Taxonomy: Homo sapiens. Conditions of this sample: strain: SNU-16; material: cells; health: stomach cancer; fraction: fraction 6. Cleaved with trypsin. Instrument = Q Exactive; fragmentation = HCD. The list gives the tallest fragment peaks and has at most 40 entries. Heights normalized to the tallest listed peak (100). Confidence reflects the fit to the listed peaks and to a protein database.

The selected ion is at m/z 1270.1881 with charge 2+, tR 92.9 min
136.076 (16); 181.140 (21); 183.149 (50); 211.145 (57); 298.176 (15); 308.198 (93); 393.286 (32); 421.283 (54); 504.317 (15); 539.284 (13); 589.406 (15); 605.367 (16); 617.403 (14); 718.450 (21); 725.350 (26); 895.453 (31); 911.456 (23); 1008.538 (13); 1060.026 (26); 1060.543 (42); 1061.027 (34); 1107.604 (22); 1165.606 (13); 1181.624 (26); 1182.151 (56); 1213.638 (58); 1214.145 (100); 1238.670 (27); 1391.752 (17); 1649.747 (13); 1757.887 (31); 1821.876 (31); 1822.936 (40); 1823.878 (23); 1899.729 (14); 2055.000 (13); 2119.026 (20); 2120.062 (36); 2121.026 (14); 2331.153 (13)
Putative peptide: LPPLPVTPGM(+15.99)EGAGVVIAVGEGVSDR(+6.02)
ID confidence: 98%
Mods: oxidation on M10 and a heavy SILAC label on R26
Chemical formula: C105[13C]6H185N29O36S
Share of listed intensity explained: 64%
Cleavages seen: 13 of 25
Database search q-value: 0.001
Source protein: Synaptic vesicle membrane protein VAT-1 homolog (VAT1, Q99536)
Location: 103-128
Ion assignments: y1 181.140 | y5 539.284 | y7 725.350 | y9 895.453 | y10 1008.538 | y11 1107.604 | y15 1391.752 | y19 1821.876 | y19++ 911.456 | y22++ 1060.026 | y25++ 1213.638 | b2 211.145 | b3 308.198 | b4 421.283 | b6 617.403 | b7 718.450 | a2 183.149 | a4 393.286 | a6 589.406 | internal PVT 298.176 | internal PPLPV 504.317 | internal PPLPVT 605.367 | y25++ isotope 1214.145